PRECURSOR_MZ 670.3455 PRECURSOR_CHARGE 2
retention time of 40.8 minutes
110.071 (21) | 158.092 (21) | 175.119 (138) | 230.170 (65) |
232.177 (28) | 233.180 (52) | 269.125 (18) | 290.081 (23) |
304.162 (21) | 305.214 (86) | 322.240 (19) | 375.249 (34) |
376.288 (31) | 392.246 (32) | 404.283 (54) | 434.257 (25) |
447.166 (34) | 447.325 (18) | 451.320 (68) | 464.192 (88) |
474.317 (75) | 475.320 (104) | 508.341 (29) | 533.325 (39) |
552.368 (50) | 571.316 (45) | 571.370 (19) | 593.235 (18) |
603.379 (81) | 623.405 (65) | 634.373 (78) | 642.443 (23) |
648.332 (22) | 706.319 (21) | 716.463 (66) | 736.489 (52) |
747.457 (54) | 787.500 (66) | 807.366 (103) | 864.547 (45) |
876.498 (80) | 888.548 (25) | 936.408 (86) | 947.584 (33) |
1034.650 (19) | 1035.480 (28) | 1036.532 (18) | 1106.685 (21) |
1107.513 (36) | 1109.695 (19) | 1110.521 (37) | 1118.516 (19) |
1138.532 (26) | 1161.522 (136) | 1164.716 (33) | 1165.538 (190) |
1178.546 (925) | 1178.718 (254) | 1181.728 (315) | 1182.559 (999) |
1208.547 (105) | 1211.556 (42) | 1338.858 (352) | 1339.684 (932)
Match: [TMTpro]-VETLEC[Carbamidomethyl]ER
Confidence in the match: high, 90%
Also possible: nothing close
Chemical formula: C49[13C]7H95N13[15N]2O20S | Calculated monoisotopic mass: 1338.6774 Da | Backbone bonds with an ion: 7 of 7 | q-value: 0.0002 | Protein match: Nuclear mitotic apparatus protein 1 (Numa1, F1LW91) | Position in protein: 434-441 | Organism: Rattus norvegicus | Measured neutral mass: 1338.676 Da | Order not fixed by the main ion series: none
Fragment ions: 158.092 [y1-NH3], 175.119 [y1], 304.162 [y2], 305.214 [cleaved tag], 376.288 [a1], 404.283 [b1], 447.166 [y3-NH3], 464.192 [y3], 533.325 [b2], 593.235 [y4], 634.373 [b3], 706.319 [y5], 747.457 [b4], 807.366 [y6], 876.498 [b5], 936.408 [y7], 1036.532 [b6], 1339.684 [precursor]

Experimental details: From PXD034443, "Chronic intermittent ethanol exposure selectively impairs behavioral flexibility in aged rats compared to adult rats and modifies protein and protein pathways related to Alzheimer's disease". This one is from Rattus norvegicus. Recorded for this sample: material: hippocampus; time: aged (70 weeks old at start); tmt mix: ethanol gavage and water gavage rats; fraction: 10. Digestion of the proteins employed trypsin. The experiment used Q Exactive HF as its mass spectrometer.